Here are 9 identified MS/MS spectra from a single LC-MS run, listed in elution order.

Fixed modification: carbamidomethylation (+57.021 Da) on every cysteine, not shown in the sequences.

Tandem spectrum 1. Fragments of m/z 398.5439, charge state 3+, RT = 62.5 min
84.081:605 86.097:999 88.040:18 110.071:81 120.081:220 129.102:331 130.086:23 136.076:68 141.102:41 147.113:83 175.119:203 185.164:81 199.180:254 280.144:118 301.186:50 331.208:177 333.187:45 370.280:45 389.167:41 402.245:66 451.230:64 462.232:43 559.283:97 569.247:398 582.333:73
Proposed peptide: KTYEIPEASR, probability 0.90
Mods: none
Elemental formula: C52H84N14O18
Precursor error: +0.9 ppm
Residues the ladder does not order: K1-I5, A8-S9
Assignments:
mz,ion
86.097,immonium L/I
84.081,immonium K-NH3
175.119,y1
280.144,y5²⁺
559.283,y5
136.076,immonium Y
333.187,y3
462.232,y4

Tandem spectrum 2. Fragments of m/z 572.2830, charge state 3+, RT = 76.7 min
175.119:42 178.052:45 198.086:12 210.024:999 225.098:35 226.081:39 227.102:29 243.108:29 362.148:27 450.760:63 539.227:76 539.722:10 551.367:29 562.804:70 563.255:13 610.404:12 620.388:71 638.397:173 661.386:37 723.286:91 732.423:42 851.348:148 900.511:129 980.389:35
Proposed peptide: IRPIASPEGACCVER, probability 0.99
Mods: only the fixed ones
Elemental formula: C70H119N23O23S2
Precursor error: -1.1 ppm
Residues the ladder does not order: I1-A5, G9-A10, C12-E14
Assignments:
mz,ion
638.397,b6
851.348,y7
723.286,y5
539.227,y9²⁺
620.388,b6-H2O
175.119,y1
980.389,y8
551.367,b5
362.148,y5²⁺
563.255,y4
610.404,a6

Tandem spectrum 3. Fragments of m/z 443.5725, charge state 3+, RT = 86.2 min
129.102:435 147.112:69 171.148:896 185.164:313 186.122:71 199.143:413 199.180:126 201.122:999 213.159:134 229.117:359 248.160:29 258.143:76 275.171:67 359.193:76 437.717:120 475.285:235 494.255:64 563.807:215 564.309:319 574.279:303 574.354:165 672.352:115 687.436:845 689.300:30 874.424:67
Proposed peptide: DLLLGKDPSDQK, probability 0.99
Mods: none
Elemental formula: C57H97N15O21
Precursor error: -2.0 ppm
Residues the ladder does not order: D1-L2, G5-K6, P8-D10
Assignments:
mz,ion
201.122,a2
129.102,y1-H2O
229.117,b2
574.279,y5
437.717,y8²⁺
258.143,y2-NH3
147.112,y1
275.171,y2
874.424,y8
494.255,y9²⁺
689.300,y6

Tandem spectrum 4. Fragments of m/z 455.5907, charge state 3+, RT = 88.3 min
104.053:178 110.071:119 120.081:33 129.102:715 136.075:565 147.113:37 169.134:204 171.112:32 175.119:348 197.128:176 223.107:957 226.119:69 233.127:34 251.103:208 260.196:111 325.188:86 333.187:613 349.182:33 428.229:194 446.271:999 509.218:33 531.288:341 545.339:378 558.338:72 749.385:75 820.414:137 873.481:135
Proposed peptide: SYLKQEAVLSAR, probability 0.99
Mods: none
Elemental formula: C60H101N17O19
Precursor error: +3.2 ppm
Residues the ladder does not order: S1-Y2, L3-K4, Q5-E6, S10-A11
Assignments:
mz,ion
446.271,y4
223.107,a2
333.187,y3
136.075,immonium Y
545.339,y5
175.119,y1
251.103,b2
820.414,b7
873.481,y8
749.385,b6
171.112,int AV

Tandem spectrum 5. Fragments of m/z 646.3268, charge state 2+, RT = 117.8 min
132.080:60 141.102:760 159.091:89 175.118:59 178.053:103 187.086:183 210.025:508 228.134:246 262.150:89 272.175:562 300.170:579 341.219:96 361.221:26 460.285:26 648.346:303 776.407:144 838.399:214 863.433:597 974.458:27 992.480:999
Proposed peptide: LWESQGMVVSR, probability 0.99
Mods: none
Elemental formula: C56H90N16O17S
Precursor error: -0.0 ppm
Residues the ladder does not order: L1-W2, G6-M7
Assignments:
mz,ion
992.480,y9
863.433,y8
300.170,b2
272.175,a2
648.346,y6
776.407,y7
159.091,immonium W
262.150,y2
175.118,y1
974.458,y9-H2O
361.221,y3
460.285,y4

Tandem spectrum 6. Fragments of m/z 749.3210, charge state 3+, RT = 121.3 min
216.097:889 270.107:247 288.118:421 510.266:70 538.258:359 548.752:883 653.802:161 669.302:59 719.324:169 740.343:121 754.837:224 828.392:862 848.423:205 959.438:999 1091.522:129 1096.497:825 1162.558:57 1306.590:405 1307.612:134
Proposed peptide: TNMDEFAMGSANESSHYGAVK, probability 0.90
Mods: none
Elemental formula: C93H140N26O35S2
Precursor error: -0.2 ppm
Residues the ladder does not order: T1-N2, M3-E5, G9-S10, N12-E13, S14-K21
Assignments:
mz,ion
216.097,b2
828.392,y16²⁺
1306.590,y13
754.837,y15²⁺
848.423,y8
719.324,y14²⁺
653.802,y13²⁺
1091.522,y10
1162.558,y11

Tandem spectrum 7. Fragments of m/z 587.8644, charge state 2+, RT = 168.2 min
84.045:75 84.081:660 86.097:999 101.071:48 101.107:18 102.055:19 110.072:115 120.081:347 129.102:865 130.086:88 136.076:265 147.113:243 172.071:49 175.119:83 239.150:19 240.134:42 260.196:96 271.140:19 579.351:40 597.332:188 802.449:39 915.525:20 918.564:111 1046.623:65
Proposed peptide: KQDVIFALLK, probability 0.99
Mods: none
Elemental formula: C56H95N13O14
Precursor error: +1.8 ppm
Residues the ladder does not order: D3-A7
Assignments:
mz,ion
86.097,immonium L/I
129.102,y1-H2O
84.081,immonium K-NH3
120.081,immonium F
147.113,y1
918.564,y8
260.196,y2
130.086,y1-NH3
84.045,immonium Q-NH3
1046.623,y9
101.071,immonium Q
240.134,b2-NH3
579.351,p-NH3²⁺
802.449,b7
915.525,b8
239.150,b2-H2O
101.107,a1

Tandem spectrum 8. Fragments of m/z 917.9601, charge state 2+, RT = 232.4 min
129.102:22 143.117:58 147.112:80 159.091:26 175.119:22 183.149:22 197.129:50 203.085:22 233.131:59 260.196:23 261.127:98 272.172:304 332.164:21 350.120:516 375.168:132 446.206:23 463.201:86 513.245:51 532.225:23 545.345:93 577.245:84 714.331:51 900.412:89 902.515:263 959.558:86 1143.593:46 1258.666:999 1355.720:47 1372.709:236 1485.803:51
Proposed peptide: MAM(ox)LNPSDSIVDWVLK, probability 0.90; else M(ox)AMLNPSDSIVDWVLK, probability 0.10
The peaks do not settle the modification site.
Mods: oxidation on M3
Elemental formula: C81H131N19O25S2
Precursor error: +2.8 ppm
Residues the ladder does not order: M1-A2, P6-D8, S9-D12, W13-V14
Assignments, assuming the first:
mz,ion
1258.666,y11
350.120,b3
1372.709,y12
375.168,int M(ox)LN
261.127,int M(ox)L
545.345,y4
463.201,b4
959.558,y8
577.245,b5
147.112,y1
233.131,int M(ox)L-CO
1485.803,y13
513.245,b5-CH4SO
1143.593,y10-H2O
159.091,immonium W
446.206,int AM(ox)LN
260.196,y2
129.102,y1-H2O
203.085,b2
332.164,int AM(ox)L

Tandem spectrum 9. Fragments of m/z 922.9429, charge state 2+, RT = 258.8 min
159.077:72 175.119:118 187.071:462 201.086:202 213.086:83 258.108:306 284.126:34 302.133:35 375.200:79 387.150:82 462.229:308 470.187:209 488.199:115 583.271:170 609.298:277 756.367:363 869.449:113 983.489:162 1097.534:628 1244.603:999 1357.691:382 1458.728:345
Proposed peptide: DAAETLFNNLFFSAER, probability 0.99
Mods: none
Elemental formula: C83H121N21O27
Precursor error: -1.5 ppm
Residues the ladder does not order: D1-A2, A14-E15
Assignments:
mz,ion
1244.603,y10
1097.534,y9
187.071,b2
1357.691,y11
756.367,y6
1458.728,y12
462.229,y4
258.108,b3
609.298,y5
470.187,b5-H2O
201.086,int AE
583.271,b6-H2O
983.489,y8
175.119,y1
488.199,b5
869.449,y7
387.150,b4
375.200,y3
159.077,a2
302.133,int AET
284.126,int AET-H2O

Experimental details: The sample under study is from Pseudomonas putida KT2440. Proteins were cut into peptides with trypsin. Acquisition was done on LTQ Orbitrap XL.